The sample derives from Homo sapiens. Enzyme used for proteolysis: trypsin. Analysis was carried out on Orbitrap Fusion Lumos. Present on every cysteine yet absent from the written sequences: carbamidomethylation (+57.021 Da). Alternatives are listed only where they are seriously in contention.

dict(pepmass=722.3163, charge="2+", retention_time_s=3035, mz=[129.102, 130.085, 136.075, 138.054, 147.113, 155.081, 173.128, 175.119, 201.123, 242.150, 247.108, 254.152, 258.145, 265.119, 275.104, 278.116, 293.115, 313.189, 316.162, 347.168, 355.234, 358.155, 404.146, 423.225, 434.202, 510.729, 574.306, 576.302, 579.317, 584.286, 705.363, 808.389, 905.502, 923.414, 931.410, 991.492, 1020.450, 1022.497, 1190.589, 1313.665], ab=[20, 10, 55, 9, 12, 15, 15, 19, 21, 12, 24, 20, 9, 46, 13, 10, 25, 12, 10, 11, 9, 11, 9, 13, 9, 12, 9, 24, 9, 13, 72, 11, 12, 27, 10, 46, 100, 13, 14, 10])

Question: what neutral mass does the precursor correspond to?
In daltons, 1442.618, from (m/z − 1.00728) × 2.

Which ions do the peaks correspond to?
- 129.102: y1-H2O
- 130.085: y1-NH3
- 136.075: Imm-Y
- 147.113: y1
- 258.145: y2-H2O
- 265.119: a2
- 275.104: b2-H2O
- 293.115: b2
- 404.146: b3-H2O
- 423.225: y3
- 579.317: y5
- 808.389: y7
- 923.414: y8
- 1022.497: y9

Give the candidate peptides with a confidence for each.
EYEVDNDGVFEK
Estimated confidence: high
Could also be: nothing close

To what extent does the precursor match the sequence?
Taking 722.3174 as the calculated m/z, the error equals -1.5 ppm.

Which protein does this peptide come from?
Cell cycle progression protein 1 (CCPG1, Q9ULG6), residues 713 to 724.

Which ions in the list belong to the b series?
b2.

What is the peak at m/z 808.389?
The m/z 808.389 peak is y7, meaning the last 7 residues (NDGVFEK), charge 1+.